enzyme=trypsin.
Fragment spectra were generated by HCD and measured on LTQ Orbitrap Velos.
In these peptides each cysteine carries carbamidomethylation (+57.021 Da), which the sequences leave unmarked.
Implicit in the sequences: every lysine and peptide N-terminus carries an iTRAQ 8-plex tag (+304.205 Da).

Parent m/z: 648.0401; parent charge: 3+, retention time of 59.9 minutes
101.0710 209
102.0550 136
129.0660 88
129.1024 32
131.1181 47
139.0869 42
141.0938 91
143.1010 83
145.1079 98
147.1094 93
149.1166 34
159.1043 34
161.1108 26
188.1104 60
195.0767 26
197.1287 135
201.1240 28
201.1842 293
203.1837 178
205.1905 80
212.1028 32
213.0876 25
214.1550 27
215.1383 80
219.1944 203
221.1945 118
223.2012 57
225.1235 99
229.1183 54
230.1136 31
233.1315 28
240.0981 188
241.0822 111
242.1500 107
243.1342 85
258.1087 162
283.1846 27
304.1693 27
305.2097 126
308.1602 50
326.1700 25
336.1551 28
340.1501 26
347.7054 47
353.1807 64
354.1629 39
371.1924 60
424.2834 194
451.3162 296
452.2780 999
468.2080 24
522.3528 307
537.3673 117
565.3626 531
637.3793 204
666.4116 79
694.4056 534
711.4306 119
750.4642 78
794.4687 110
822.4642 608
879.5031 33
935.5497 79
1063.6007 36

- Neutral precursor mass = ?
  1941.098 Da = 3 × (m/z − 1.00728).

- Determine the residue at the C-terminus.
  Lysine [K].

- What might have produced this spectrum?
  FLEQLQELDAK
Match probability: 0.99

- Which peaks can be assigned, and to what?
  imm. Q = 101.07, imm. E = 102.06, int LD-CO = 201.12, int QL-CO = 214.16, int LE-CO = 215.14, int LE-H2O = 225.12, int LD = 229.12, int EQ-CO = 230.11, int EQ-H2O = 240.10, int QL = 242.15, int LE = 243.13, int EQ = 258.11, whole tag = 305.21, int LEQ-H2O = 353.18, int LEQ = 371.19, a1 = 424.28, y1 = 451.32, b1 = 452.28, y2 = 522.35, a2 = 537.37, b2 = 565.36, y3 = 637.38, a3 = 666.41, b3 = 694.41, y4 = 750.46, a4 = 794.47, b4 = 822.46, y5 = 879.50, b5 = 935.55, b6 = 1063.60

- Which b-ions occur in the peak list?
  b1, b2, b3, b4, b5 and b6.